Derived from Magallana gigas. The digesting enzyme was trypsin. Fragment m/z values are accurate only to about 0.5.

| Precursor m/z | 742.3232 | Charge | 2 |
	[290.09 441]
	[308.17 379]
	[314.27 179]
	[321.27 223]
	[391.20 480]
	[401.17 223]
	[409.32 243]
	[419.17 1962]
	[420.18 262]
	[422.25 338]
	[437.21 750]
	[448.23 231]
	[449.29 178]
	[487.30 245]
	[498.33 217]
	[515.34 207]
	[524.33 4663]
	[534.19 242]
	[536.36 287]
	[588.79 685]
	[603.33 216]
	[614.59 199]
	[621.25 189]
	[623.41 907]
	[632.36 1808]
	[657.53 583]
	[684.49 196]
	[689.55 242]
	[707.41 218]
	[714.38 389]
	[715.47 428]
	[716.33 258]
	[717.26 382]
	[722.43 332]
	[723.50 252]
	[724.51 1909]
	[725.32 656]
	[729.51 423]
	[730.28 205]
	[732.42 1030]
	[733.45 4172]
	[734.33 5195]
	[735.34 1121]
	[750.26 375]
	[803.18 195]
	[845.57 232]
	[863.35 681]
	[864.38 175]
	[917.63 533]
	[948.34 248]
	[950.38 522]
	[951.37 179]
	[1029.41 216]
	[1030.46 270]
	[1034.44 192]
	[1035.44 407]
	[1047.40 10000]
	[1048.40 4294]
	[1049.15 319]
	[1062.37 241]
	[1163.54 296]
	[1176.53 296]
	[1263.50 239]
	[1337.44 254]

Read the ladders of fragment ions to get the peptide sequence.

Neutral mass 1482.632 Da (precursor m/z 742.3232, 2+).

y ions in order from the C-terminus, measured from water plus a proton (19.018):
y ion 321.27: +302.25 = an unresolved gap
y ion 422.25: +100.98 = T
y ion 536.36: +114.11 = N
y ion 734.33: +197.97 = maybe P + T, or V + V; order not shown
y ion 863.35: +129.02 = E
y ion 950.38: +87.03 = S
y ion 1047.40: +97.02 = P
y ion 1176.53: +129.13 = E
y ion 1263.50: +86.97 = S
Delta (MH+ - last y): 220.14 = maybe G + Y; order not shown

b series from the N-terminal end, starting value H+ (1.007):
b ion 308.17: +307.16 = maybe C(+57.02) + F, or C(+57.02) + M(+15.99); order not shown
b ion 437.21: +129.04 = E
b ion 534.19: +96.98 = P
b ion 621.25: +87.06 = S
b ion 750.26: +129.01 = E
b ion 948.34: +198.08 = maybe P + T, or V + V; order not shown
b ion 1062.37: +114.03 = N
b ion 1163.54: +101.17 = T
b ion 1337.44: +173.90 = a gap consistent with S + S
Going from the last b ion to the whole peptide (MH+ minus water): 128.19 = K/Q

Together the steps give [220.14]SEPSE[198.08]NT[173.90](K/Q), with each open stretch written as its mass.

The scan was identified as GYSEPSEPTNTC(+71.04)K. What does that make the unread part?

The gap of 220.14 is GY, calculated 220.085.
The gap of 198.08 is PT, calculated 198.100.
The gap of 173.90 is C(+71.04), calculated 174.046.
The whole peptide comes to 1482.630 Da, against 1482.632 measured.

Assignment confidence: fairly confident, 90%
Peak identities: b3-H2O at 290.09; b3 at 308.17; y2 at 321.27; b4-H2O at 419.17; b4-H2O iso1 at 420.18; y3 at 422.25; b4 at 437.21; y9++ at 524.33; b5 at 534.19; y4 at 536.36; y10++ at 588.79; b6-H2O at 603.33; b6 at 621.25; y11-H2O++ at 623.41; y11++ at 632.36; y6-NH3 at 717.26; b7-H2O at 732.42; precursor-H2O++ at 733.45; y6 at 734.33; y6 iso1 at 735.34; b7 at 750.26; y7 at 863.35; y7 iso1 at 864.38; b9 at 948.34; y8 at 950.38; y8 iso1 at 951.37; y9-H2O at 1029.41; y9-NH3 at 1030.46; y9 at 1047.40; y9 iso1 at 1048.40; b10 at 1062.37; b11 at 1163.54; y10 at 1176.53; y11 at 1263.50; b12 at 1337.44